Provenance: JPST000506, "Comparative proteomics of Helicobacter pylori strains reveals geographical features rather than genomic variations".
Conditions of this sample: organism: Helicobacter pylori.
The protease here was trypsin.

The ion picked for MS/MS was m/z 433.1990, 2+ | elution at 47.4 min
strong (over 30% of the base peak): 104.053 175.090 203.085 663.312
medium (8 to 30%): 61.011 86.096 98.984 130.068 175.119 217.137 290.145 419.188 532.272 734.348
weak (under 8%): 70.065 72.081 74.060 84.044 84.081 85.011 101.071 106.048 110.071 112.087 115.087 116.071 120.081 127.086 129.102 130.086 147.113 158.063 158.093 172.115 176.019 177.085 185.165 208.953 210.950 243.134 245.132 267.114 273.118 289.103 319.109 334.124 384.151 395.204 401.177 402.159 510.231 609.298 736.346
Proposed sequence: MAMIEDR (99%)
Calculated mass: 864.3834 Da
Precursor error: +0.1 ppm
Bonds covered: 6 of 6
From protein: Trigger factor (tig, P56420)
Location: 414-420
Taxon: Helicobacter pylori
Peak identities:
m/z 84.044: immonium E-H2O
m/z 86.096: immonium L/I
m/z 104.053: immonium M
m/z 112.087: immonium R-NH3
m/z 158.093: y1-NH3+
m/z 175.090: a2+
m/z 175.119: y1+
m/z 203.085: b2+
m/z 217.137: MI-CO internal
m/z 243.134: IE internal
m/z 245.132: MI internal
m/z 273.118: y2-NH3+
m/z 290.145: y2+
m/z 334.124: b3+
m/z 401.177: y3-H2O+
m/z 402.159: y3-NH3+
m/z 419.188: y3+
m/z 532.272: y4+
m/z 663.312: y5+
m/z 734.348: y6+